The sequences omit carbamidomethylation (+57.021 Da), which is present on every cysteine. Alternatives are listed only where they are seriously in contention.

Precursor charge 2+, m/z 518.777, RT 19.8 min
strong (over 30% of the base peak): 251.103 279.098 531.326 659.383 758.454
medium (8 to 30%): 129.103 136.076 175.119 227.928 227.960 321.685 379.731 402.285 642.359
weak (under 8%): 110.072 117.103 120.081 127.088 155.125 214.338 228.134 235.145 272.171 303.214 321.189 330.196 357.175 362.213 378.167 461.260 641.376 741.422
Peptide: DYVQEVKR - near certain
Modifications: none
Formula: C45H73N13O15
Monoisotopic mass: 1035.5349 Da
Matched intensity: 86%
Bond coverage: 7 of 7
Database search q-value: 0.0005
Observed mass: 1035.539 Da
Specificity: one end was not made by the enzyme
Ion assignments: 175.119 y(1), 303.214 y(2), 402.285 y(3), 531.326 y(4), 659.383 y(5), 330.196 y(5)++, 758.454 y(6), 379.731 y(6)++, 461.260 y(7)++, 279.098 b(2), 378.167 b(3), 641.376 y(5)-H2O, 642.359 y(5)-NH3, 321.189 y(5)-H2O++, 321.685 y(5)-NH3++, 741.422 y(6)-NH3, 251.103 a(2), 228.134 int VQ, 357.175 int VQE, 136.076 imm. Y

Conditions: Organisms in this study: Mus musculus and Heterocephalus glaber. Experimental condition: extract: in-gel tryptic digest. Proteolysis: trypsin. The spectra come from Orbitrap Exploris 480, and fragmentation was by HCD.